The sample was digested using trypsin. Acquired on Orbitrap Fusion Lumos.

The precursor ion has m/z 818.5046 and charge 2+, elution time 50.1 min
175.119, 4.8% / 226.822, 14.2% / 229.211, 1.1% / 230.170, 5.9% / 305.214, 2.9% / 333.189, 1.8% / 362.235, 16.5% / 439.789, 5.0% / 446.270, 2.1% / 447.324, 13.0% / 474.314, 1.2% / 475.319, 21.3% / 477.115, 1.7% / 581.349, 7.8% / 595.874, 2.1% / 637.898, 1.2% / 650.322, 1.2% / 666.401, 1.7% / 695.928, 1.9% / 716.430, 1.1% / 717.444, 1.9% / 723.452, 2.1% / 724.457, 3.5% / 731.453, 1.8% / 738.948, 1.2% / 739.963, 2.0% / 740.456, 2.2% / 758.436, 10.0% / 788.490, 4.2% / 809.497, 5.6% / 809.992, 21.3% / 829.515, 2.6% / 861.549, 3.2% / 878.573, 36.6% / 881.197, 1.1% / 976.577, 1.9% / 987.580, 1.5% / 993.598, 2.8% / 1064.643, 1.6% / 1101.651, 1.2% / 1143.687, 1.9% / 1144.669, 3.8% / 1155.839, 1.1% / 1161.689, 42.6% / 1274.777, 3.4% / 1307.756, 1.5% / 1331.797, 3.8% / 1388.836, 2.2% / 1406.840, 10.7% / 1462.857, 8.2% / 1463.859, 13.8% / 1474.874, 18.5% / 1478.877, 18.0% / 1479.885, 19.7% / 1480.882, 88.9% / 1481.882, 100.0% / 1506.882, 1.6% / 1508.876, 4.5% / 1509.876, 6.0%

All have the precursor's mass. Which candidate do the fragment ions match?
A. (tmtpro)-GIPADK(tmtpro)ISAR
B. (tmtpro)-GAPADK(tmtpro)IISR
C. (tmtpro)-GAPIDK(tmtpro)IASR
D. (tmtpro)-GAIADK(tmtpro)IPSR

A
Tally of matched b and y ions: 17 for A, 5 for B, 12 for C and 5 for D.

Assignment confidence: 0.99
Fragment ions: y1 175.119 | tag ion 305.214 | y3 333.189 | b1 362.235 | y5²⁺ 439.789 | y4 446.270 | a2 447.324 | b2 475.319 | y8²⁺ 581.349 | b6²⁺ 595.874 | y9²⁺ 637.898 | b8²⁺ 695.928 | int. PADK(tmtpro) 716.430 | b9²⁺ 731.453 | b5 758.436 | precursor-H2O²⁺ 809.497 | precursor-NH3²⁺ 809.992 | int. PADK(tmtpro)I 829.515 | y5-NH3 861.549 | y5 878.573 | y6-NH3 976.577 | y6 993.598 | y7 1064.643 | y8-H2O 1143.687 | y8-NH3 1144.669 | y8 1161.689 | y9 1274.777